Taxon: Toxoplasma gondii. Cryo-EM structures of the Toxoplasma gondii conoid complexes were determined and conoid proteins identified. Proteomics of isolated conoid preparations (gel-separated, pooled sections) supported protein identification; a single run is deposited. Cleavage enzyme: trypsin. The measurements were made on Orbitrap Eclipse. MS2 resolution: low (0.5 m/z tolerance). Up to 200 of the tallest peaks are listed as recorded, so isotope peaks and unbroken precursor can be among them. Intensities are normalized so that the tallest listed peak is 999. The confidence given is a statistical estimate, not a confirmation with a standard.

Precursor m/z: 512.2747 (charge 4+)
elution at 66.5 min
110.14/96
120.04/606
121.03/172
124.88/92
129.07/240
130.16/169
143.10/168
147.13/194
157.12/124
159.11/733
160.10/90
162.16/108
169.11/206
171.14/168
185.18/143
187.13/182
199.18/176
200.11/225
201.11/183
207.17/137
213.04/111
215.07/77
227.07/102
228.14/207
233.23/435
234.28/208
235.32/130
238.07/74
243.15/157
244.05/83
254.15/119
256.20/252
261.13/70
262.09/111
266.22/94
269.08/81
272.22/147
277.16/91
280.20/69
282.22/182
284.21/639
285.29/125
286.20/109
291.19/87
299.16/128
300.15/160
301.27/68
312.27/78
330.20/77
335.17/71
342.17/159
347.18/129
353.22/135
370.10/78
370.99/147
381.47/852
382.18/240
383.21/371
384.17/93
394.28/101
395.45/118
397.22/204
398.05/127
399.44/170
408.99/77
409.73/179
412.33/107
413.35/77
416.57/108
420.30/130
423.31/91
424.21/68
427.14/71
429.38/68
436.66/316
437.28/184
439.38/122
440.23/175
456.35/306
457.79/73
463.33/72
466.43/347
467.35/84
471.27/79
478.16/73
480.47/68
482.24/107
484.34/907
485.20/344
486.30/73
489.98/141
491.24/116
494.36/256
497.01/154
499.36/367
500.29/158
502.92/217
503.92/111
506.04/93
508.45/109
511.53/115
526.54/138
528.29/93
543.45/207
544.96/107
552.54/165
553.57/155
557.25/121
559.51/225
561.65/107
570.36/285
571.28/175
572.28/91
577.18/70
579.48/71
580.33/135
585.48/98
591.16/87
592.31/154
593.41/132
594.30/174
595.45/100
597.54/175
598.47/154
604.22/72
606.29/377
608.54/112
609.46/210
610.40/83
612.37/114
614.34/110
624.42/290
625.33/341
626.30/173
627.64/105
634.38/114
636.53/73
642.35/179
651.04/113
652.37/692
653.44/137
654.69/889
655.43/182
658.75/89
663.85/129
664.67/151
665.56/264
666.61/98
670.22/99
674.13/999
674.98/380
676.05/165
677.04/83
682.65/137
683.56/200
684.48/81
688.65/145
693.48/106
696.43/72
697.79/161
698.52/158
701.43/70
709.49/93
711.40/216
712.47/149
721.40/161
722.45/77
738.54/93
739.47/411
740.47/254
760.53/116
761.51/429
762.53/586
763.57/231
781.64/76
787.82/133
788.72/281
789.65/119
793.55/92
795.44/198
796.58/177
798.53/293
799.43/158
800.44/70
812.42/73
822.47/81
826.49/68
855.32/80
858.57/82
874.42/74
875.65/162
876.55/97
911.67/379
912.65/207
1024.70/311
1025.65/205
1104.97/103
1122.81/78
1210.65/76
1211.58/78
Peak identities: y1+ (147.13) | y2+ (284.21) | y3+ (412.33) | y4+ (499.36) | y5+ (570.36) | y6+ (683.56) | y7+ (798.53) | y8+ (911.67) | y9+ (1024.70) | y10+ (1210.65) | y10++ (606.29) | y11++ (654.69) | y11+++ (436.66) | b2+ (254.15) | b3+ (383.21) | b4+ (484.34) | b6+ (652.37) | b7+ (739.47) | b11++ (625.33) | b12++ (682.65) | y2-H2O+ (266.22) | y3-H2O+ (394.28) | b7-H2O+ (721.40) | y8++ or a4+ (456.35) | b6-H2O+ or b17+++ (634.38) | imm(H) (110.14) | imm(W) (159.11) | b3+ 13C (384.17) | b4+ 13C (485.20) | y4+ 13C (500.29) | b6+ 13C (653.44) | y6+ 13C (684.48) | b7+ 13C (740.47) | y7+ 13C (799.43) | y8+ 13C (912.65) | y9+ 13C (1025.65)
Putative IDs:
1. RPETPASPWLLDLASQHK (prob. 99%)
Mods: none | Monoisotopic mass: 2045.0694 Da | Error: +0.1 ppm | Matched intensity: 30% | Bonds covered: 15 of 17 | Organism: Toxoplasma gondii | Precursor neutral mass: 2045.070 Da | Residues whose order the peaks leave open: R1-P2, P5-A6